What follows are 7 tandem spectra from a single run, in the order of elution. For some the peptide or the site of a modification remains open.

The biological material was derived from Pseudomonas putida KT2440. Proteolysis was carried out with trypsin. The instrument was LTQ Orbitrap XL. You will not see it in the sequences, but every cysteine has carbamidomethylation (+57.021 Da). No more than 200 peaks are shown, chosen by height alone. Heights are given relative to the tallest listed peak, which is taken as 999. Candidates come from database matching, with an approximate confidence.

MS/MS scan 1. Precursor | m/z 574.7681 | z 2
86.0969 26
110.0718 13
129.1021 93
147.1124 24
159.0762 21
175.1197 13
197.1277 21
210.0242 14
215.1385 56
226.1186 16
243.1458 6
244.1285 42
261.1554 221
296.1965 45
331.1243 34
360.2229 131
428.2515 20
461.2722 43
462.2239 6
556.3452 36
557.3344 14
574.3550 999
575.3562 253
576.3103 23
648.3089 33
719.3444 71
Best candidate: TGGDVAWTEGR (confident, 98%)
Labelled peaks: y1 (175.12) | y5 (648.31) | y6 (719.34) | b2 (159.08) | b4 (331.12)

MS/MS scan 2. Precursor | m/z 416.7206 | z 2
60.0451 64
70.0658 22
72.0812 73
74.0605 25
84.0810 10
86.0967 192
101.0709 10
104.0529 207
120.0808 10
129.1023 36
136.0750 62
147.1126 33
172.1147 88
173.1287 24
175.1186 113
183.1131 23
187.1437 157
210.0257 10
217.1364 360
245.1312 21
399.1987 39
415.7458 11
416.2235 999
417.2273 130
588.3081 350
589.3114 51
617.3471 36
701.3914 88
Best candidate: MLGLNER (doubtful, 35%)
Labelled peaks: y1 (175.12) | y5 (588.31) | y6 (701.39) | b2 (245.13) | a2 (217.14) | Imm-L/I (86.10) | Imm-M (104.05) | y5 isotope (589.31)

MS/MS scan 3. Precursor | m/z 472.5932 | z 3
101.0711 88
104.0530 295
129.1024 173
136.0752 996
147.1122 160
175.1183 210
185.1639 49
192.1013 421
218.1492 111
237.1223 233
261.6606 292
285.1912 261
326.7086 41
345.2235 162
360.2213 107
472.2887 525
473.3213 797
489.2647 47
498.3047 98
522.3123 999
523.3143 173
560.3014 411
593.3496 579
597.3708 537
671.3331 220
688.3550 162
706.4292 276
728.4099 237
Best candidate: VIREVMQAEAAAK (fairly confident, 90%) / VIRDIMQAEAAAK (doubtful, 5%)
Another sequence also explains some of the peaks.
Labelled peaks for the first candidate: y1 (147.11) | y2 (218.15) | y4 (360.22) | y5 (489.26) | y6 (560.30) | y7 (688.36) | b4 (498.30) | b5 (597.37) | b6 (728.41) | y1-H2O (129.10) | y7-NH3 (671.33) | a2 (185.16) | Imm-Q (101.07) | Imm-M (104.05)

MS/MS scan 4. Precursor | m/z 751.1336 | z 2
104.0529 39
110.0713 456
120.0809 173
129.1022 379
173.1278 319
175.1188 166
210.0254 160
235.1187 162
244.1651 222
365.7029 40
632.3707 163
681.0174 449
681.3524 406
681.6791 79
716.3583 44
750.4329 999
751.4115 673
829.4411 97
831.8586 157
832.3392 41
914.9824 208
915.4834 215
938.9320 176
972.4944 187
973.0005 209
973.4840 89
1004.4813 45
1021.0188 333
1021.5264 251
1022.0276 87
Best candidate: unknown

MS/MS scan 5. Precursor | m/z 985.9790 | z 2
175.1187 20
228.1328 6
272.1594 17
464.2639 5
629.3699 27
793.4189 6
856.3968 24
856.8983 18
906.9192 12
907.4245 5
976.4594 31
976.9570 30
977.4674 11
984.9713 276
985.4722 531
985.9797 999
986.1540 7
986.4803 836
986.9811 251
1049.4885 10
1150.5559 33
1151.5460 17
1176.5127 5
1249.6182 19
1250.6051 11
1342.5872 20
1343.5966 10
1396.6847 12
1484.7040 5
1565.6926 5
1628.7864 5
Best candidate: unknown

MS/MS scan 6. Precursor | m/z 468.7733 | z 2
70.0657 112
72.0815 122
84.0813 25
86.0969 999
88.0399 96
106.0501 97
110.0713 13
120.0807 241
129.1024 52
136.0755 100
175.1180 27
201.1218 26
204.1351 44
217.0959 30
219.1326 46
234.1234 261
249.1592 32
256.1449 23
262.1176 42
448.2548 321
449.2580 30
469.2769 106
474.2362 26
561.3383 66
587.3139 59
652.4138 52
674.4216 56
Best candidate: none found

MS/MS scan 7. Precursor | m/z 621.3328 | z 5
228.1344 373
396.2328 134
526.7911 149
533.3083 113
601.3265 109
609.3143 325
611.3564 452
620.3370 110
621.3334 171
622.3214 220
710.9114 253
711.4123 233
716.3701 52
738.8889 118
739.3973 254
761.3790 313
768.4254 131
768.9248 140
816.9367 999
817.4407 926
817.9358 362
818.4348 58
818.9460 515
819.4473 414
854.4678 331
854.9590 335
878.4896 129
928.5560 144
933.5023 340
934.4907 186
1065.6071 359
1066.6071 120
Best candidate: no reliable match